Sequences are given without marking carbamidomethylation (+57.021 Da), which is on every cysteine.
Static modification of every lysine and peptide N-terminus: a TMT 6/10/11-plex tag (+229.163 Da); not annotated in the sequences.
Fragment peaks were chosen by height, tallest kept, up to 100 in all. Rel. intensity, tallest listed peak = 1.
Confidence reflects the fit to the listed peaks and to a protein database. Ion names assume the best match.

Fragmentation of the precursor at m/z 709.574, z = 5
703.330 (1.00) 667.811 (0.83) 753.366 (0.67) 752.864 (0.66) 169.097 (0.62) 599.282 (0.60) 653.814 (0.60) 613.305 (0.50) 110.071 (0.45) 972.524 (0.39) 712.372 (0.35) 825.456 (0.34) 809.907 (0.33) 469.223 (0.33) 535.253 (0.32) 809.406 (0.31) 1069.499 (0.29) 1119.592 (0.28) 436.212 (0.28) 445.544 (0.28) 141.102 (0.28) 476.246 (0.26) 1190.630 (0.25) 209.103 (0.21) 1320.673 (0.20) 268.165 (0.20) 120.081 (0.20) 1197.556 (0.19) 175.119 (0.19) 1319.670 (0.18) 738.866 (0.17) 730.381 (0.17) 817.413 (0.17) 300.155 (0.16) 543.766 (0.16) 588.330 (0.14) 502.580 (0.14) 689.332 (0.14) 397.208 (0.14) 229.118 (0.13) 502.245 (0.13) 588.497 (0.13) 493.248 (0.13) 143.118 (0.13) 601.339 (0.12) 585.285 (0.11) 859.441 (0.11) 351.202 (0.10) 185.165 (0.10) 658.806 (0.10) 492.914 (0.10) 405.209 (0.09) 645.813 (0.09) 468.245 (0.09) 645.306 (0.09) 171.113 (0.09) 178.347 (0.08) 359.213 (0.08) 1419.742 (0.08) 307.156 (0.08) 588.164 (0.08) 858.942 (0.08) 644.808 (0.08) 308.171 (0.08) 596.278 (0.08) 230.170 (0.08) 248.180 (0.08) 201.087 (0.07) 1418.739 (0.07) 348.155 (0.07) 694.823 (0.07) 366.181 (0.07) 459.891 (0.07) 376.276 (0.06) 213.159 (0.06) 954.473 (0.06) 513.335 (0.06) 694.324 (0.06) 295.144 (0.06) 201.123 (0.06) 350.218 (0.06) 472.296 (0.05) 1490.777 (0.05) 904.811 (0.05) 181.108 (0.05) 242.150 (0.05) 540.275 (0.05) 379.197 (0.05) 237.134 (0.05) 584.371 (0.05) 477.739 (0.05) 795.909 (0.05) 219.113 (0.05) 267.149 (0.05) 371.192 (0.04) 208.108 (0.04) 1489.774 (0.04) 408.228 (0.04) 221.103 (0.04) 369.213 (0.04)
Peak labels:
m/z 110.07: H immonium
m/z 120.08: F immonium
m/z 141.10: internal-PA-CO
m/z 143.12: internal-AV-CO
m/z 169.10: internal-PA
m/z 171.11: internal-AV
m/z 175.12: y(1)
m/z 181.11: internal-HA-CO
m/z 185.17: internal-VL-CO
m/z 201.09: internal-EA
m/z 201.12: internal-VE-CO
m/z 209.10: internal-HA
m/z 213.16: internal-VL
m/z 219.11: internal-AF
m/z 229.12: internal-VE
m/z 230.17: intact tag
m/z 237.13: internal-VH
m/z 242.15: internal-LQ
m/z 267.15: internal-FF-CO
m/z 268.17: internal-PAV
m/z 295.14: internal-FF
m/z 300.16: internal-AVE
m/z 307.16: y(5)++
m/z 308.17: internal-HAV
m/z 348.16: internal-EAF
m/z 350.22: internal-LVH
m/z 359.21: b(1)
m/z 366.18: internal-AFF
m/z 371.19: internal-AVEA
m/z 397.21: internal-PAVE
m/z 405.21: y(3)
m/z 408.23: internal-FFL
m/z 445.54: b(9)+++
m/z 468.25: internal-PAVEA
m/z 469.22: b(10)+++
m/z 472.30: b(2)
m/z 476.25: y(4)
m/z 477.74: b(6)++
m/z 502.25: b(11)+++
m/z 502.58: b(11)+++ M+1
m/z 535.25: b(7)++
m/z 596.28: y(5)-NH3
m/z 599.28: b(8)++
m/z 601.34: b(3)
m/z 613.31: y(5)
m/z 658.81: b(9)-H2O++
m/z 667.81: b(9)++
m/z 694.32: b(10)-H2O++
m/z 694.82: b(10)-NH3++
m/z 703.33: b(10)++
m/z 712.37: y(6)
m/z 730.38: b(4)
m/z 752.86: b(11)++
m/z 753.37: b(11)++ M+1
m/z 809.41: b(12)++
m/z 809.91: b(12)++ M+1
m/z 817.41: b(5)
m/z 825.46: y(7)
m/z 858.94: b(13)++
m/z 859.44: b(13)++ M+1
m/z 954.47: b(6)
m/z 972.52: y(8)
m/z 1069.50: b(7)
m/z 1119.59: y(9)
m/z 1190.63: y(10)
m/z 1197.56: b(8)
m/z 1319.67: y(11)
m/z 1320.67: y(11) M+1
m/z 1418.74: y(12)
m/z 1419.74: y(12) M+1
m/z 1489.77: y(13)
m/z 1490.78: y(13) M+1
Candidate: ELEESHDQHAVLVLQPAVEAFFLVHATER
Match confidence: 99%
Modified residues: only the fixed ones
Elemental formula: C157[13C]4H248N41[15N]O48
Theoretical neutral mass: 3542.8361 Da
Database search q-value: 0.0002
Neutral mass: 3542.834 Da

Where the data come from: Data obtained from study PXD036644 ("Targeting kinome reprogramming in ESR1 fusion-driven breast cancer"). Organisms in this study: Homo sapiens and Mus musculus. Sample details: material: patient-derived xenograft tumor; clinical group: ER-positive breast cancer; fraction: 04. Enzyme used for proteolysis: trypsin. Recorded with HCD fragmentation (instrument: LTQ Orbitrap).